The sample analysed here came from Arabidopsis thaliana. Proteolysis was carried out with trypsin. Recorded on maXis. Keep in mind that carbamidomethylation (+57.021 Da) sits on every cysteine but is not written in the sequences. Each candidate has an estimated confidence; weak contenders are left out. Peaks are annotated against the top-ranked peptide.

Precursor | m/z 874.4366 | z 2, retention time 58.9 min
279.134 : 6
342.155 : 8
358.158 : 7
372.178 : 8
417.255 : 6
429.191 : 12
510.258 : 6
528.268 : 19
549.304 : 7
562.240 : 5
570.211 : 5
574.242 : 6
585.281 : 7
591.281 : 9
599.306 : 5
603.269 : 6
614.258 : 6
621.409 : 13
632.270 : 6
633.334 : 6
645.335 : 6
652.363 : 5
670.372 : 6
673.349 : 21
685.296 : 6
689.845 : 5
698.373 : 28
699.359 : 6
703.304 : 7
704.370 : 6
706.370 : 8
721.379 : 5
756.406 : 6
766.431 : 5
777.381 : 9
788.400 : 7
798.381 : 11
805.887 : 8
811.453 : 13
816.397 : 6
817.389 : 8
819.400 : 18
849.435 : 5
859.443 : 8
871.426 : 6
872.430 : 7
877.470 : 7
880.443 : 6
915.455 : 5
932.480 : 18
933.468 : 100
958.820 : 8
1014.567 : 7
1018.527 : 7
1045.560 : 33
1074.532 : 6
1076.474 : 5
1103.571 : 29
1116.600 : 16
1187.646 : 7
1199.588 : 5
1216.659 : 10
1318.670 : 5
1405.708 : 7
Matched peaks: y5 (591.281); y6 (704.370); y7 (819.400); y8 (932.480); y9 (1045.560); y10 (1116.600); y11 (1187.646); y12 (1318.670); y13 (1405.708); b7 (632.270); b8 (703.304); b9 (816.397); y8-NH3 (915.455); b7-H2O (614.258); b8-H2O (685.296); b9-H2O (798.381); a9 (788.400)
Top candidate: LGDGSMAALLDLNNSTR (very high)
Modified residues: none | Calculated mass: 1746.8570 Da | Mass error: +0.9 ppm | Bond coverage: 9 of 16 | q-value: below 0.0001 | Neutral mass: 1746.859 Da | Order taken from the database: L1-G4, N13-R17